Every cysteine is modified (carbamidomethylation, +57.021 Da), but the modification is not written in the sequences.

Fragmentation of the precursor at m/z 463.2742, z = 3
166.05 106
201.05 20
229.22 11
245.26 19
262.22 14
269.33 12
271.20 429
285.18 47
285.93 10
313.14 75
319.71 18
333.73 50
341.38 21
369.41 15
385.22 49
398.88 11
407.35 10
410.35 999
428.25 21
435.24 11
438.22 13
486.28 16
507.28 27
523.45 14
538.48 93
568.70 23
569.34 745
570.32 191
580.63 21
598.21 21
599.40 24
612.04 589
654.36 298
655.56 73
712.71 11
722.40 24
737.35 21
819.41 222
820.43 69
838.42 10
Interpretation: DIRAIPAKPLFF (99%)
Modified residues: none
Precursor error: -1.1 ppm
Explained intensity: 75%
Bonds covered: 6 of 11
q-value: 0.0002
Order not shown by the fragments: D1-R3, A4-I5, K8-L10
Marked peaks: [(166.05, "y1"), (201.05, "a2"), (285.18, "b5(2+)"), (313.14, "y2"), (333.73, "b6(2+)"), (385.22, "b3"), (410.35, "y7(2+)"), (428.25, "a4"), (538.48, "b10(2+)"), (569.34, "b5"), (570.32, "b5 iso1"), (612.04, "b11(2+)"), (722.40, "y6"), (737.35, "b7"), (819.41, "y7"), (820.43, "y7 iso1")]

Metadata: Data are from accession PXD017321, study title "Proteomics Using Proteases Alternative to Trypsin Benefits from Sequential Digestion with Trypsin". Taxonomy: Schizosaccharomyces pombe OY26. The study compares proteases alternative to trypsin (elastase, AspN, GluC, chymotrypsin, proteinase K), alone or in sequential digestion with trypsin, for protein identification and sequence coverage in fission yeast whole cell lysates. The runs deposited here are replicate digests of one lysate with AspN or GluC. Sample conditions: strain: oy26; material: whole cell lysate; extract: in-gel digest with AspN. Proteolysis: Asp-N. The instrument in this experiment was LTQ Orbitrap Elite; ions were fragmented by CID. Fragment masses are of low resolution, good to about 0.5 m/z.